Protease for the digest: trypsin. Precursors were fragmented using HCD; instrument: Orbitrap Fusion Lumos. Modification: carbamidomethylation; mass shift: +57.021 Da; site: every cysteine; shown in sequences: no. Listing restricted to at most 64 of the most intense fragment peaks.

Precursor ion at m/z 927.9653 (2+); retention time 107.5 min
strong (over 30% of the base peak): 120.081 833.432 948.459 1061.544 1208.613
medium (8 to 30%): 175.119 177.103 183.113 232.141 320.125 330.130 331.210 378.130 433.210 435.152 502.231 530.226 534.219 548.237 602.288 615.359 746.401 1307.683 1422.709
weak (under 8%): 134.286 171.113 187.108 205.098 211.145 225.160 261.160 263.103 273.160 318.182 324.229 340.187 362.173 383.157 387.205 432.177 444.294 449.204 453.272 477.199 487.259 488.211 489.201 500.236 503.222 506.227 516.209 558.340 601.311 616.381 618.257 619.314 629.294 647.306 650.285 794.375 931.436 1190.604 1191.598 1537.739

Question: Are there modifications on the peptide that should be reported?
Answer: No, there is none to report.

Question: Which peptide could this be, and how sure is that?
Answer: LGFDDVFLDSMGNIVGR (90%)

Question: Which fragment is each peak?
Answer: 175.119 y1, 232.141 y2, 331.210 y3, 444.294 y4, 558.340 y5, 615.359 y6, 746.401 y7, 833.432 y8, 948.459 y9, 1061.544 y10, 1208.613 y11, 1307.683 y12, 1422.709 y13, 1537.739 y14, 171.113 b2, 318.182 b3, 433.210 b4, 548.237 b5, 647.306 b6, 794.375 b7, 931.436 y9-NH3, 1190.604 y11-H2O, 1191.598 y11-NH3, 530.226 b5-H2O, 629.294 b6-H2O, 619.314 a6, 177.103 int GF-CO, 205.098 int GF, 261.160 int FL, 263.103 int FD, 320.125 int GFD, 330.130 int DDV, 362.173 int DVF, 378.130 int FDD, 435.152 int GFDD, 477.199 int FDDV, 120.081 F immonium

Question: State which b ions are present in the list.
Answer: b2, b3, b4, b5, b6 and b7.

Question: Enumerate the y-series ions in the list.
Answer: y1, y2, y3, y4, y5, y6, y7, y8, y9, y10, y11, y12, y13 and y14.

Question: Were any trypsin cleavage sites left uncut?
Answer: Zero.